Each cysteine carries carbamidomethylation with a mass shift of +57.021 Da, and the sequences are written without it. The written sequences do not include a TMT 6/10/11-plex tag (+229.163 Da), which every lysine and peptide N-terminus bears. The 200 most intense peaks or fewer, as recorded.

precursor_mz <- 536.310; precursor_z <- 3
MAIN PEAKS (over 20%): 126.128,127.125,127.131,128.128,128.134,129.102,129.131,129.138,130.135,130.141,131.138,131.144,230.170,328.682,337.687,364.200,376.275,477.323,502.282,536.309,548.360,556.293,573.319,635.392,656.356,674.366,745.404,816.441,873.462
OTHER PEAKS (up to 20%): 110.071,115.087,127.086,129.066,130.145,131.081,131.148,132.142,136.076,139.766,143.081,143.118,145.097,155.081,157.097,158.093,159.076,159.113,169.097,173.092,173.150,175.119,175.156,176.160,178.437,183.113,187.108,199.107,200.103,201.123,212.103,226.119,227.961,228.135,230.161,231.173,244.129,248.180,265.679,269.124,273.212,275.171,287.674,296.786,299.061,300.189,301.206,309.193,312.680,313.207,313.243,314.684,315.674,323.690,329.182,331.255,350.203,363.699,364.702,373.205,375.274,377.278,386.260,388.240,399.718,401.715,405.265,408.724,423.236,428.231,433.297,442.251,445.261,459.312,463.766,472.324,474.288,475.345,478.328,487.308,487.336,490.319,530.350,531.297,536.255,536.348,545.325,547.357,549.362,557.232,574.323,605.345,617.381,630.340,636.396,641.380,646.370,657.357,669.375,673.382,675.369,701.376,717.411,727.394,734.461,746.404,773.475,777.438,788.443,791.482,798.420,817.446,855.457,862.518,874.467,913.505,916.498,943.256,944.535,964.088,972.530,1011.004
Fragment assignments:
115.087,internal-AA-CO
126.128,reporter ion
127.125,reporter ion
127.131,reporter ion
128.128,reporter ion
128.134,reporter ion
129.066,internal-GA
129.102,internal-GV-CO
129.131,reporter ion
129.138,reporter ion
130.135,reporter ion
130.141,reporter ion
130.145,reporter ion
131.081,internal-SA-CO
131.138,reporter ion
131.144,reporter ion
131.148,reporter ion
132.142,reporter ion isotope
143.081,internal-AA
145.097,internal-AT-CO
155.081,internal-AT-H2O
157.097,internal-GV
159.076,internal-SA
159.113,internal-VS-CO
169.097,internal-VS-H2O
173.092,internal-AT
187.108,internal-VS
200.103,internal-AAG
226.119,internal-ATA-H2O
228.135,internal-AGV
230.161,y2-H2O++
230.170,intact tag
231.173,intact tag isotope
244.129,internal-ATA
265.679,y3-H2O++
273.212,a1+
301.206,b1+
309.193,y4-H2O++
376.275,y1+
377.278,y1+ isotope
388.240,b2+
445.261,b3+
459.312,y2-H2O+
474.288,a4+
477.323,y2+
478.328,y2+ isotope
502.282,b4+
530.350,y3-H2O+
536.309,p+++
545.325,a5+
548.360,y3+
549.362,y3+ isotope
573.319,b5+
574.323,b5+ isotope
617.381,y4-H2O+
635.392,y4+
636.396,y4+ isotope
646.370,a6+
656.356,b6-H2O+
657.357,b6-H2O+ isotope
674.366,b6+
675.369,b6+ isotope
717.411,a7+
727.394,b7-H2O+
734.461,y5+
745.404,b7+
746.404,b7+ isotope
773.475,y6-H2O+
788.443,a8+
791.482,y6+
816.441,b8+
817.446,b8+ isotope
855.457,b9-H2O+
862.518,y7+
873.462,b9+
874.467,b9+ isotope
944.535,a10+
972.530,b10+
Match: ASGGATAAGVSATK 0.99
Modified residues: only the fixed ones
Protein's organism: Drosophila melanogaster
Neutral mass: 1605.908 Da
Order taken from the database: none

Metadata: This sample is of Drosophila melanogaster origin. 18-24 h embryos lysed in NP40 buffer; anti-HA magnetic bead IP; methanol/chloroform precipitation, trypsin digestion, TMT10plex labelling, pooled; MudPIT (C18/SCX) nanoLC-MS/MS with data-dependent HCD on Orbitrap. Conditions of this sample: material: embryos; time: 18-24 h after egg laying; extract: anti-HA immunoprecipitation; mixed conditions: BRWD3-HA IP and Oregon-R control IP, 3 replicates each. The peptides come from proteins digested with trypsin. Data were collected with HCD fragmentation on Orbitrap Fusion.